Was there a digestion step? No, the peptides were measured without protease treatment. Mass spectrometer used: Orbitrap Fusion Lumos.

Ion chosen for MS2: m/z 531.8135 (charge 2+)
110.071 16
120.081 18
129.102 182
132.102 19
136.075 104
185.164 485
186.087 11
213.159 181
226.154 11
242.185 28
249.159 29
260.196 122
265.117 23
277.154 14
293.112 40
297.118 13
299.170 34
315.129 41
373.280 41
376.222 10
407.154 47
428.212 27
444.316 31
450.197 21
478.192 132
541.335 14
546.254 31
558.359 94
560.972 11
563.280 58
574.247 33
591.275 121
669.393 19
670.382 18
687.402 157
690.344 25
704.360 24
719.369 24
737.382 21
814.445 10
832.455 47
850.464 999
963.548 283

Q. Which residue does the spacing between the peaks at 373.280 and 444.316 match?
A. The difference is 71.036, which corresponds to alanine (A), residue mass 71.037.

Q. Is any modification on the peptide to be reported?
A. The answer is no.

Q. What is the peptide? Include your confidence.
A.
#1 VLYENALKL (prob. 99%)

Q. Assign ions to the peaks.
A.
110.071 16 none
120.081 18 none
129.102 182 none
132.102 19 y1
136.075 104 immonium Y
185.164 485 a2
186.087 11 internal-NA
213.159 181 b2
226.154 11 none
242.185 28 y2-H2O
249.159 29 internal-LY-CO
260.196 122 y2
265.117 23 internal-YE-CO
277.154 14 internal-LY
293.112 40 internal-YE
297.118 13 internal-ENA-H2O
299.170 34 internal-NAL
315.129 41 internal-ENA
373.280 41 y3
376.222 10 b3
407.154 47 internal-YEN
428.212 27 internal-ENAL
444.316 31 y4
450.197 21 none
478.192 132 internal-YENA
541.335 14 y5-NH3
546.254 31 none
558.359 94 y5
560.972 11 none
563.280 58 none
574.247 33 none
591.275 121 none
669.393 19 y6-H2O
670.382 18 none
687.402 157 y6
690.344 25 b6
704.360 24 none
719.369 24 none
737.382 21 none
814.445 10 none
832.455 47 y7-H2O
850.464 999 y7
963.548 283 y8

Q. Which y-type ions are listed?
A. y1, y2, y3, y4, y5, y6, y7 and y8.

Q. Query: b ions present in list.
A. b2, b3 and b6.

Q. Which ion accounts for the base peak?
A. m/z 850.464 represents y7, namely the last 7 residues (YENALKL), charge 1+.

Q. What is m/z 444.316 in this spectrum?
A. That's y4 at m/z 444.316, in other words the last 4 residues (ALKL), charge 1+.